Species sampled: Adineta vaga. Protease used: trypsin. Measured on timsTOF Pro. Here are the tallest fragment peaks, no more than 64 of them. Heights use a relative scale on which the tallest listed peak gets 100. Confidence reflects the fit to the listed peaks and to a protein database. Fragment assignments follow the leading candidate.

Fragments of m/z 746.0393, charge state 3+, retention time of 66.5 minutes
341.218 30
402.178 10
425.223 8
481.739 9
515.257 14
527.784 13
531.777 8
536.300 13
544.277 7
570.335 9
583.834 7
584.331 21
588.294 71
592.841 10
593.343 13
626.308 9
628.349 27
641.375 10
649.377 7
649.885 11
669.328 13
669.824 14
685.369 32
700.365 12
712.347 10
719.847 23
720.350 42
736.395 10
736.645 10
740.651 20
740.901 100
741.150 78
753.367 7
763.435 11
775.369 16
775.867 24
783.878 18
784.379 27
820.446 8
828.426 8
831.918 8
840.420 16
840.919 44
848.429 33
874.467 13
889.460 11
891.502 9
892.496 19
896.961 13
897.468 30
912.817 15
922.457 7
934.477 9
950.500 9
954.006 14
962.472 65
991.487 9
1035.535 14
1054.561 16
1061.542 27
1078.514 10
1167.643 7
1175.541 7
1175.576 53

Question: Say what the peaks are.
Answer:
- b3, 402.178
- b8²⁺, 481.739
- b4, 515.257
- y9²⁺, 588.294
- b5, 628.349
- b6, 685.369
- y5, 700.365
- y6, 828.426
- b7, 848.429
- a8, 934.477
- b8, 962.472
- y7, 991.487
- b9, 1061.542
- y8, 1078.514
- y9, 1175.576

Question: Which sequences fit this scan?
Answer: THYILGYNVPSYQYLYNK, 0.99